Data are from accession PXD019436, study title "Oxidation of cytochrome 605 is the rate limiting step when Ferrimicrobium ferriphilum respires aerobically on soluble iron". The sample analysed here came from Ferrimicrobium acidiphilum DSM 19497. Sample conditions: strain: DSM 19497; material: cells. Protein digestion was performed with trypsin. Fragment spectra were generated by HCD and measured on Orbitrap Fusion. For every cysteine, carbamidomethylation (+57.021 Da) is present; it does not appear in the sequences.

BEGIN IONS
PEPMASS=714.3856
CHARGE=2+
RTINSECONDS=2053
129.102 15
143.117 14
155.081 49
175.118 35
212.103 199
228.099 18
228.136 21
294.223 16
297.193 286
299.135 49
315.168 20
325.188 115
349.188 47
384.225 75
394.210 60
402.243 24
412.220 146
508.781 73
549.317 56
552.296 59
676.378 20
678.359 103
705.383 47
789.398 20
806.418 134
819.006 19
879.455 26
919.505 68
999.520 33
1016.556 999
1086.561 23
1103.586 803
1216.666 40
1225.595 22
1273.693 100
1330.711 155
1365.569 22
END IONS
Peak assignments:
* 175.12 = y1 +R
* 402.24 = y3 +QV
* 549.32 = y4 +F
* 678.36 = y5 +E
* 806.42 = y6 +Q
* 919.51 = y7 +L
* 1016.56 = y8 +P
* 508.78 = y8^2
* 1103.59 = y9 +S
* 552.30 = y9^2
* 1216.67 = y10 +I
* 1273.69 = y11 +G
* 1330.71 = y12 +G
* 155.08 = b2 +PG
* 212.10 = b3 +G
* 325.19 = b4 +I
* 412.22 = b5 +S
* 879.46 = b9
* 789.40 = y6-17
* 999.52 = y8-17
* 1086.56 = y9-17
* 394.21 = b5-18
* 297.19 = a4
* 384.23 = a5
* 705.38 = parent-18^2
* 228.14 = int QV
* 315.17 = int GGIS
Leading candidate: PGGISPLQEFQVR
Assignment confidence: 99%
Theoretical neutral mass: 1426.7569 Da
Backbone bonds with an ion: 11 of 12